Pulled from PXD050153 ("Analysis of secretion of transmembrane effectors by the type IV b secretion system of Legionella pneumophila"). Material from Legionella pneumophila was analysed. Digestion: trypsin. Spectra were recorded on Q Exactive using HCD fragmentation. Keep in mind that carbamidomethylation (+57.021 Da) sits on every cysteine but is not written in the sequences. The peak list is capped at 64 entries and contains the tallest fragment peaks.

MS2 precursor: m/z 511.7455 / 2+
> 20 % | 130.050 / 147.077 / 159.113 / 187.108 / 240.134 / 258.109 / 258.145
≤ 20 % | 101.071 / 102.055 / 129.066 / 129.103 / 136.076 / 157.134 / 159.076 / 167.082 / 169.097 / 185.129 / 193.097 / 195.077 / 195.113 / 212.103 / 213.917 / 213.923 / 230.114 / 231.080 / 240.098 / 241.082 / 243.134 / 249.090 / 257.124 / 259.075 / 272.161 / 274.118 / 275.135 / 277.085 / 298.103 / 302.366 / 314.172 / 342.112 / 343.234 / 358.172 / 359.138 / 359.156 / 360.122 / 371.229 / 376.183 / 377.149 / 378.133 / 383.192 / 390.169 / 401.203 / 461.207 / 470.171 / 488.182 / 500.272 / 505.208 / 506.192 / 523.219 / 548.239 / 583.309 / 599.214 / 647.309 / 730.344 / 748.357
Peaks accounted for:
ion	m/z
y1	147.077
y1-NH3	130.050
b3-H2O	240.134
b2	187.108
a2	159.113
y2-NH3	258.109
b3	258.145
int TQ	230.114
b2-H2O	169.097
immonium Q	101.071
y2-H2O	257.124
int EM(ox)-H2O	259.075
int EM(ox)	277.085
a4	343.234
int M(ox)TQ	377.149
int AI-CO	157.134
y3-NH3	359.156
int EM(ox)T-H2O	360.122
int SAIE	401.203
y2	275.135
int M(ox)TQ-H2O	359.138
y3	376.183
int M(ox)T-H2O	231.080
int IEM(ox)	390.169
y4-NH3	506.192
b7	748.357
int TQ-H2O	212.103
int M(ox)T	249.090
int SAI	272.161
b4	371.229
y1-H2O	129.066
int EM(ox)T	378.133
b6	647.309
int AI	185.129
int AIE	314.172
b5	500.272
int AIEM(ox)	461.207
y4	523.219
int SA	159.076
y3-H2O	358.172
int IE	243.134
b6-CH4SO	583.309
b7-H2O	730.344
y4-H2O	505.208
immonium E	102.055
Rank 1: VSAIEM(ox)TQQ, secure
PTMs: oxidation on M6 | Theoretical neutral mass: 1021.4750 Da | Mass error: +1.4 ppm | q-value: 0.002